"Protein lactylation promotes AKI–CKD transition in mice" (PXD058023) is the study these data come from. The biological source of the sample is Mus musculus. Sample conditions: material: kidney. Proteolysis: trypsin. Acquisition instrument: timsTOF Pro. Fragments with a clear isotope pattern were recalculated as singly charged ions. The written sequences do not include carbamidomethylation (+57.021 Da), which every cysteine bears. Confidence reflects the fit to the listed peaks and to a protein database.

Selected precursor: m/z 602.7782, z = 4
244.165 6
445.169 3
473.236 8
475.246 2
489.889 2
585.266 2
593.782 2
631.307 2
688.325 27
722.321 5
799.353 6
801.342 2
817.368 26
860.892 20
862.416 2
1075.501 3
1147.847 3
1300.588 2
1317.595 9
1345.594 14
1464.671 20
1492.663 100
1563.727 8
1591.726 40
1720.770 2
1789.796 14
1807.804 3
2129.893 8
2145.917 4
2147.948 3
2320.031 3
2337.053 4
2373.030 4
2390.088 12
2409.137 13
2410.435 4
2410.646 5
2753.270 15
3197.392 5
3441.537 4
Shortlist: {"ASDSK(+86.04)HFHYWFVESQNDPK": 0.35}
Neutral mass: 2407.084 Da
Peak labels:
y(2) 244.165
y(4) 473.236
y(6) 688.325
y(7) 817.368
y(18) 2337.053
b(10) 1345.594
b(11) 1492.663
b(12) 1591.726
b(13) 1720.770
b(13)++ 860.892
b(14) 1807.804
b(17)+++ 722.321
y(7)-H2O 799.353
y(18)-NH3 2320.031
b(14)-H2O 1789.796
a(10) 1317.595
a(11) 1464.671
a(12) 1563.727
int. SQND 445.169